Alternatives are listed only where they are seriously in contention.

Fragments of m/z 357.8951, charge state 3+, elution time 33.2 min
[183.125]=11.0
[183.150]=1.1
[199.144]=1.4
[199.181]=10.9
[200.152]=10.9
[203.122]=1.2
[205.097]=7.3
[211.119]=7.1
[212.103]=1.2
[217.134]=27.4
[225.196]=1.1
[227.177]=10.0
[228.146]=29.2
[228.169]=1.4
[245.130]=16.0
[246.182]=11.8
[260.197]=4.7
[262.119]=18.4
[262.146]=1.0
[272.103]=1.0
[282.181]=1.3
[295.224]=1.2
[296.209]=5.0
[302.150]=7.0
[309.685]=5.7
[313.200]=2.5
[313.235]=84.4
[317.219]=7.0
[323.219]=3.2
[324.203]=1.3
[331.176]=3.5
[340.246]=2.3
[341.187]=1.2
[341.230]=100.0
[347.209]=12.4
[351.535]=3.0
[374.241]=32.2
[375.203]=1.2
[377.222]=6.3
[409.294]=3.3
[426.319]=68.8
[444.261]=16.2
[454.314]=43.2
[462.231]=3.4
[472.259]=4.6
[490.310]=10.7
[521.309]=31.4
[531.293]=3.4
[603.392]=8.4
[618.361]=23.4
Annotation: int(LI-CO) at 199.18 | a2 at 200.15 | int(FG) at 205.10 | b2-NH3 at 211.12 | int(PF-CO) at 217.13 | int(LI) at 227.18 | b2 at 228.15 | int(PF) at 245.13 | y2 at 260.20 | int(FGG) at 262.12 | y8+++ at 282.18 | int(PFG) at 302.15 | y6++ at 309.69 | a3 at 313.24 | y3 at 317.22 | b3-H2O at 323.22 | b3-NH3 at 324.20 | b3 at 341.23 | y4 at 374.24 | int(FGGI) at 375.20 | a4 at 426.32 | b4 at 454.31 | int(PFGGI) at 472.26 | y5 at 521.31 | y6 at 618.36
Shortlist: {"RALIPFGGIK": 0.50, "RAIIPFGGIK": 0.50}
Leucine and isoleucine cannot be told apart here.
Observed mass: 1070.663 Da

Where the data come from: For digestion, trypsin was used. Fragment spectra were generated by HCD and measured on Q Exactive.